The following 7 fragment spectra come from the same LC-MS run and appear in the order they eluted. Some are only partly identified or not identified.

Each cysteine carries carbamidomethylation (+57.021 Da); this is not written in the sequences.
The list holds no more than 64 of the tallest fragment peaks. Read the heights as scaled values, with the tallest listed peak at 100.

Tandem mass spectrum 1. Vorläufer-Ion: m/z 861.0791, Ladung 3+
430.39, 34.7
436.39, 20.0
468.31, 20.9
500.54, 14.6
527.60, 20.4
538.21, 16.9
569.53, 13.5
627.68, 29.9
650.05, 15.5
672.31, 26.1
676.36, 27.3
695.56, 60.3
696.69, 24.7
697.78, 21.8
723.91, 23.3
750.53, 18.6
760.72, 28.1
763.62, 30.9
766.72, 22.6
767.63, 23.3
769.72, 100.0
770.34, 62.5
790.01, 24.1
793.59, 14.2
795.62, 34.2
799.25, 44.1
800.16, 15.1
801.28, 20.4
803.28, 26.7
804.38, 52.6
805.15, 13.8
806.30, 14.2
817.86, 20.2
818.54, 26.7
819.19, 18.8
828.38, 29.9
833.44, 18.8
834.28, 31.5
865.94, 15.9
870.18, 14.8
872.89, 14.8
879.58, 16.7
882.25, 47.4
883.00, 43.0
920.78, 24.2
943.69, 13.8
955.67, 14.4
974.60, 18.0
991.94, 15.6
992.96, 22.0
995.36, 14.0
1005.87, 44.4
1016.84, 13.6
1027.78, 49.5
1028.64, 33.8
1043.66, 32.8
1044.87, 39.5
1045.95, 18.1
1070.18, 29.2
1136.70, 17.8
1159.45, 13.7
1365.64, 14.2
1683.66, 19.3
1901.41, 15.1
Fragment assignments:
m/z 430.39: y4
m/z 527.60: y5 +P
m/z 695.56: y7 +PA
m/z 766.72: y8 +A
m/z 672.31: y13²⁺
m/z 769.72: y15²⁺ +PP
m/z 833.44: y17²⁺ +GA
m/z 882.25: y18²⁺ +P
m/z 818.54: b7
m/z 1043.66: b10 +PGA
m/z 795.62: b15²⁺
m/z 943.69: b18²⁺ +QPA
m/z 1027.78: b20²⁺ +PA
m/z 974.60: y10-NH3
m/z 760.72: y15-H2O²⁺
m/z 1159.45: b23-H2O²⁺
m/z 991.94: b19²⁺ or y10
m/z 696.69: y7 isotope
Likeliest peptide: YSEATEHPGAPPSHQQPAPAPPSAR via the M+1 peak - 0.70; YSEATEHPGAPPSHQ(deam)QPAPAPPSAR - 0.05

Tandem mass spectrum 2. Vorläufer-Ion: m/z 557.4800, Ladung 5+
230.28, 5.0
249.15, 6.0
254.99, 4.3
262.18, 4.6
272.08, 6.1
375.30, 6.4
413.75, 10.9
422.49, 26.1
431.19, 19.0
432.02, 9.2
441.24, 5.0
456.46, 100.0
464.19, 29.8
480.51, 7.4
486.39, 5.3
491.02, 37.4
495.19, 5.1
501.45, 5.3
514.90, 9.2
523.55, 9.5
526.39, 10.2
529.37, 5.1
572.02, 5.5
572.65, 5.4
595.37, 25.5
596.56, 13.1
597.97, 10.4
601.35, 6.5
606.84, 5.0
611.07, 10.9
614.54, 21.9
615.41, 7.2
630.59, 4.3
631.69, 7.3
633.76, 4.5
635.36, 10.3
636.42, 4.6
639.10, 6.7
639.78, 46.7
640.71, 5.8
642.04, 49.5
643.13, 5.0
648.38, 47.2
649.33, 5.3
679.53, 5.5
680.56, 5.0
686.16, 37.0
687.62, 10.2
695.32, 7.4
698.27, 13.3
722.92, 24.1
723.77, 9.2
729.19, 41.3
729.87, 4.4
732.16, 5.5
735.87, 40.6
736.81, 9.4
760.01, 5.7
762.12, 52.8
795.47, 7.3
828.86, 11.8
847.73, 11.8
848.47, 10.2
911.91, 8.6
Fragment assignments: nothing assigned
Likeliest peptide: unassigned

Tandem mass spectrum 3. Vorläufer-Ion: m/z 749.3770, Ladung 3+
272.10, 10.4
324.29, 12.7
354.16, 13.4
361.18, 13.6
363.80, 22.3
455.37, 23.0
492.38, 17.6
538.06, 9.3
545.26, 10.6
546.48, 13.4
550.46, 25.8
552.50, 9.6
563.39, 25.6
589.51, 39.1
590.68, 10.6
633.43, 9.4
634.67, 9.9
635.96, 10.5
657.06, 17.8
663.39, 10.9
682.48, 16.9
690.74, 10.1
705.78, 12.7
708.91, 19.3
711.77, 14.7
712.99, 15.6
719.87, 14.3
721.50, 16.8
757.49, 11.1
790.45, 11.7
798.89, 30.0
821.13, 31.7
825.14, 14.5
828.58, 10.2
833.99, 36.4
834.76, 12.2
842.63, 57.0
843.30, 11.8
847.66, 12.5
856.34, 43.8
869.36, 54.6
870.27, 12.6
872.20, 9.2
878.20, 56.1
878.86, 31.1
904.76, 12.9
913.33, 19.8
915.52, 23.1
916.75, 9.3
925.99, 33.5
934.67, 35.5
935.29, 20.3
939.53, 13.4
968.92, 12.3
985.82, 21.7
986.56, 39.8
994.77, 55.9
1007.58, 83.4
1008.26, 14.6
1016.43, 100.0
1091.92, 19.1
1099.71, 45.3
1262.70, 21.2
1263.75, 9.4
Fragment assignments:
m/z 272.10: y2 +PR
m/z 589.51: y5 +GFL
m/z 363.80: y6²⁺ +H
m/z 719.87: y12²⁺
m/z 798.89: y14²⁺ +AS
m/z 842.63: y15²⁺ +S
m/z 878.20: y16²⁺ +A
m/z 934.67: y17²⁺ +L
m/z 1016.43: y18²⁺ +Y
m/z 492.38: b4
m/z 563.39: b5 +A
m/z 721.50: b7 +SA
m/z 682.48: b13²⁺
m/z 545.26: b5-H2O
m/z 361.18: b3-H2O or b7²⁺
m/z 455.37: b9²⁺ or b13³⁺
m/z 590.68: y5 isotope
Likeliest peptide: SKYLASASTMDHAR(cit)HGFLPR - 0.75

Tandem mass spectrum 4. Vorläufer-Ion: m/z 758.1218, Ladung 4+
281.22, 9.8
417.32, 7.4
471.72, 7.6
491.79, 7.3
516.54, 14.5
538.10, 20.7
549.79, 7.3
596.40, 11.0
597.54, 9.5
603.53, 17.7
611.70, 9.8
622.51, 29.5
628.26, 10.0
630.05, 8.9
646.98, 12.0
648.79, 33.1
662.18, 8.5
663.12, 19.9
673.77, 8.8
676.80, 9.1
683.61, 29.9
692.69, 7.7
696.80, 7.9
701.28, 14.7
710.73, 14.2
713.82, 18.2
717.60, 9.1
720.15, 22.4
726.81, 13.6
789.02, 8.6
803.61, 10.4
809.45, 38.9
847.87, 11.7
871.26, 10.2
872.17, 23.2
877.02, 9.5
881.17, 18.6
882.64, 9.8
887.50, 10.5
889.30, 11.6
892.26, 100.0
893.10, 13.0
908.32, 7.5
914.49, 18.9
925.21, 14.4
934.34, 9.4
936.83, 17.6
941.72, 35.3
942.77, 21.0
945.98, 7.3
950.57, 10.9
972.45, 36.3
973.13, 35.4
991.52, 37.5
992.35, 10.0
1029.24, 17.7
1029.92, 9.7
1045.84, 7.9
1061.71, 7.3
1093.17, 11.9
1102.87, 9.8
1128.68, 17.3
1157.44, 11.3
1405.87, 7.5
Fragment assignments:
m/z 417.32: y3 +ELR
m/z 603.53: y5 +DA
m/z 789.02: y13²⁺
m/z 683.61: b12²⁺
m/z 726.81: b13²⁺ +S
m/z 936.83: b16²⁺ +YQE
m/z 648.79: b17³⁺ +A
m/z 1029.24: b18²⁺ +I
m/z 1093.17: b19²⁺ +Q
m/z 1157.44: b20²⁺ +Q
m/z 809.45: b21³⁺ +L
m/z 847.87: b22³⁺ +D
m/z 972.45: y8 or b17²⁺
Likeliest peptide: SELEDRHQADIASYQEAIQQLDAELR via the M+1 peak - 0.50; SELEDRHQADIASYQEAIQQ(deam)LDAELR - 0.20; SELEDRHQADIASYQEAIQ(deam)QLDAELR - 0.15

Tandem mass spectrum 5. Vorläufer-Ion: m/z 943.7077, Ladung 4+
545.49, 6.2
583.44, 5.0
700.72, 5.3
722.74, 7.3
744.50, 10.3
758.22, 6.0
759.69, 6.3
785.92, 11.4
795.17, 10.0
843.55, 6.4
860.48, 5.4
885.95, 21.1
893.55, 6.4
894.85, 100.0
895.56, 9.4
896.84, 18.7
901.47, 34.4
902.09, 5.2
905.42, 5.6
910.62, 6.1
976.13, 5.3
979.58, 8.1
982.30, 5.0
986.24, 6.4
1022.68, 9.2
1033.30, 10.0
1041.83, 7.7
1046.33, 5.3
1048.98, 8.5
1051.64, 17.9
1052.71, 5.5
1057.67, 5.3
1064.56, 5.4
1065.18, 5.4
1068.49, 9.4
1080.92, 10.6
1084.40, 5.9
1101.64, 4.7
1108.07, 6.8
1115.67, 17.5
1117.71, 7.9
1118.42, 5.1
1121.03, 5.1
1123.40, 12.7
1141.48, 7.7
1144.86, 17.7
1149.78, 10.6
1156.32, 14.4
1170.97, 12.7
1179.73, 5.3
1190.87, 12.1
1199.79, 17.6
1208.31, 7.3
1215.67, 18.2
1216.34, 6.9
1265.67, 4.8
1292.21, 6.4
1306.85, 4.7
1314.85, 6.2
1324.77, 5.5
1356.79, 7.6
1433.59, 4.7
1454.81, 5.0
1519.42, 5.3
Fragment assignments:
m/z 744.50: y6
m/z 1356.79: y11
m/z 1108.07: y19²⁺
m/z 758.22: b7
m/z 1208.31: b22²⁺
Likeliest peptide: IGHSYAEIEQTITLDHSEGFSVLQEELCTAQHK via the M+1 peak - 0.75; IGHSYAEIEQ(deam)TITLDHSEGFSVLQEELCTAQHK - 0.10

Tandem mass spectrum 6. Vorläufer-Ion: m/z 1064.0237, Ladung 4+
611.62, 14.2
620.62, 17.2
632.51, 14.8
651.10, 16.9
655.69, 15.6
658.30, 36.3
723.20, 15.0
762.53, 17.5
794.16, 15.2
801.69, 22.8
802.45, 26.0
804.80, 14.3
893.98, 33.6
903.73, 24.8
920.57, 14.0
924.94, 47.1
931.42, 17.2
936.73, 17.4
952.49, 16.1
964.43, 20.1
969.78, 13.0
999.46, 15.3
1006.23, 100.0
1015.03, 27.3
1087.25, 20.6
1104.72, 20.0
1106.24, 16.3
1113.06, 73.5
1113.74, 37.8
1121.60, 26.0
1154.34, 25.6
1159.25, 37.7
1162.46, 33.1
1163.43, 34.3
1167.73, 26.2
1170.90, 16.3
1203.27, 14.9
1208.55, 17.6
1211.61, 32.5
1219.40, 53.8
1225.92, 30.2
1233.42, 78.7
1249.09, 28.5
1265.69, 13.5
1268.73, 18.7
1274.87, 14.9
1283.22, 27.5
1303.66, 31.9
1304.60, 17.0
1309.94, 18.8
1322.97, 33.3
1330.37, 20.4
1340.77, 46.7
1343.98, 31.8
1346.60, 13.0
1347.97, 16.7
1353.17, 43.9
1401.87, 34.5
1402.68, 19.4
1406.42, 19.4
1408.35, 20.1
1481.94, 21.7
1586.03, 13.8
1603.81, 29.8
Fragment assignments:
m/z 1603.81: y14
m/z 802.45: y14²⁺
m/z 1113.06: y19²⁺
m/z 1162.46: y20²⁺ +V
m/z 1219.40: y21²⁺ +N
m/z 893.98: y23³⁺ +IQ
m/z 1309.94: y34³⁺
m/z 1015.03: b18²⁺
m/z 1121.60: b20²⁺ +DV
m/z 1203.27: b21²⁺ +Y
Likeliest peptide: VIILVNTPTQYSIMIQNVDVYDEGPYTCSVQTDNHPK via the M+1 peak - 0.35; VIILVNTPTQYSIMIQ(deam)NVDVYDEGPYTCSVQTDNHPK - 0.05; VIILVN(deam)TPTQYSIMIQNVDVYDEGPYTCSVQTDNHPK - 0.05

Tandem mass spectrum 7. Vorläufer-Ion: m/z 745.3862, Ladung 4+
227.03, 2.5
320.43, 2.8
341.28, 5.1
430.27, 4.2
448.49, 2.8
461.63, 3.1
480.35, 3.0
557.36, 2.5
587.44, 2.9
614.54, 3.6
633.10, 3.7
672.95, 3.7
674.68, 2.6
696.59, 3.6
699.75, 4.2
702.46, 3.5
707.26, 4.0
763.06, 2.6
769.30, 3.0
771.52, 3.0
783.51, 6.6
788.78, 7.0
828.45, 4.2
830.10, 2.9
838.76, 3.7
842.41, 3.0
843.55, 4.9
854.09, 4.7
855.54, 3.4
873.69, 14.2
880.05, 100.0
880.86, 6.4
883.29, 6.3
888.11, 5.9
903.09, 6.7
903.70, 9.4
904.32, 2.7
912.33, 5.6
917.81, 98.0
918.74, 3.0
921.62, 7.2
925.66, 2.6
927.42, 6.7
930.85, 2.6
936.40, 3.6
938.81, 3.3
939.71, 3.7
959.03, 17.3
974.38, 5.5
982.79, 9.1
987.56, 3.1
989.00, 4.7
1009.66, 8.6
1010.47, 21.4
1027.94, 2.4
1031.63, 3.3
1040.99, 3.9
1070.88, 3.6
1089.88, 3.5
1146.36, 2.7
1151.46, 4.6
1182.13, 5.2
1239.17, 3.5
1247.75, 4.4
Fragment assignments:
m/z 903.70: y15²⁺
m/z 1010.47: y17²⁺ +TI
m/z 880.05: y22³⁺
m/z 917.81: y23³⁺ +I
m/z 341.28: b3 +NII
m/z 828.45: b7
m/z 843.55: y7-H2O
Likeliest peptide: NIIPFDQMTIEDLN(deam)EVFPETKLDKK - 0.45; NIIPFDQMTIEDLNEVFPETKLDKK via the M+1 peak - 0.30

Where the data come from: Sample species: Bos taurus. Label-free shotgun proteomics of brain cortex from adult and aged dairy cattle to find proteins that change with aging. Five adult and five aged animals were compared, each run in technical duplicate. Conditions of this sample: material: brain cortex; health: healthy; treatment: adult (7-12 years). Peptides were produced with trypsin as the protease. Precursors were fragmented using CID; instrument: LTQ Orbitrap. Low-resolution MS/MS; allow 0.5 m/z on fragment masses.